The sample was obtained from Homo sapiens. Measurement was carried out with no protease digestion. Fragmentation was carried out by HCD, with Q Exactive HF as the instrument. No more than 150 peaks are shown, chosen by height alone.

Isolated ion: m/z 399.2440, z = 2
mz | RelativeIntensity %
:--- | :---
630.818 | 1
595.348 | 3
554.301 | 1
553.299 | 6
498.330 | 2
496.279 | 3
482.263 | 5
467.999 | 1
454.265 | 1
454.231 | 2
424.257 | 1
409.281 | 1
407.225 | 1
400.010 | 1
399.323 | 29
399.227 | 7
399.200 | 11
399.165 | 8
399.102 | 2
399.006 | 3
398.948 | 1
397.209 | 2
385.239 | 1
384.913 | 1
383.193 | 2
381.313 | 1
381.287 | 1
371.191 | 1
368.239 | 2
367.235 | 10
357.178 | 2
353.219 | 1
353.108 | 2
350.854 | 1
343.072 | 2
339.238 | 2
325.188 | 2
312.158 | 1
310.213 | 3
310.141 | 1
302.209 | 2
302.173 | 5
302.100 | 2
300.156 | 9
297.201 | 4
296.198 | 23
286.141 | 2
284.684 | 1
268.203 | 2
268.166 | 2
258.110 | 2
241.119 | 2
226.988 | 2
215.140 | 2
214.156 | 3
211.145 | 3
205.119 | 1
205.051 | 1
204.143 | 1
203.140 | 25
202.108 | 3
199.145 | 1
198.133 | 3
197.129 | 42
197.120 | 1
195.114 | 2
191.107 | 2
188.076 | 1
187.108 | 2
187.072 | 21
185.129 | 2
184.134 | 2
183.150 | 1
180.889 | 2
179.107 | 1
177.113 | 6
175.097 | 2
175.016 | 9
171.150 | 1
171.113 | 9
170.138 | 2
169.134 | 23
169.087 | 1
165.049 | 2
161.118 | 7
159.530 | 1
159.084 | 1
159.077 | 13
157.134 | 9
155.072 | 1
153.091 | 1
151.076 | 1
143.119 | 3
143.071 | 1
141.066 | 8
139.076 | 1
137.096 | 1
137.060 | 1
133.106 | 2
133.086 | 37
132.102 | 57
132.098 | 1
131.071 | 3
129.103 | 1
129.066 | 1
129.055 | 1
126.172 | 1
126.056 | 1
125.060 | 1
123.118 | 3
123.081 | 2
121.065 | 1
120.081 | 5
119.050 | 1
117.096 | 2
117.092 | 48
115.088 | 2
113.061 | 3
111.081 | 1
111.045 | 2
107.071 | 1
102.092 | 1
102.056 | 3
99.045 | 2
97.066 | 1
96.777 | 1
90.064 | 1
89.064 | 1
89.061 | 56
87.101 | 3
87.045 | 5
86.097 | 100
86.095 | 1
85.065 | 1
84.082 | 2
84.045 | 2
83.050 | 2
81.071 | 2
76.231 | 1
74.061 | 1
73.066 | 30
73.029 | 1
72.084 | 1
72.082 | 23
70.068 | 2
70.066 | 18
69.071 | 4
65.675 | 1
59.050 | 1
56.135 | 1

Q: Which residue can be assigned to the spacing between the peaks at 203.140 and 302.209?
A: Gap of 99.069 observed, consistent with residue mass 99.068 for valine (V).

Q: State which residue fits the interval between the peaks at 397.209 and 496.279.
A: The match is valine (V): gap 99.070, residue mass 99.068.

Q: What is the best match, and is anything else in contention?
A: GEIPVVAI - 95%

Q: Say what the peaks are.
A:
70.066	P immonium
72.082	V immonium
84.045	E-H2O immonium
86.097	L/I immonium
87.101	L/I immonium M+1
102.056	E immonium
132.102	y1
133.106	y1 M+1
159.077	a2
185.129	y2-H2O
187.072	b2
188.076	b2 M+1
203.140	y2
204.143	y2 M+1
296.198	int(PVV)
297.201	int(PVV) M+1
300.156	b3
302.209	y3
310.213	int(IPV)
367.235	int(PVVA)
368.239	int(PVVA) M+1
397.209	b4
409.281	int(IPVV)
496.279	b5
498.330	y5
595.348	b6

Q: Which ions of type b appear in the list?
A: b2, b3, b4, b5 and b6.

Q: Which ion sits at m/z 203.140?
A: mz=203.140; ion=y2; description=the last 2 residues (AI), charge 1+

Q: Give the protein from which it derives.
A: Protein disulfide-isomerase A3 (PDIA3, P30101), residues 321 to 328.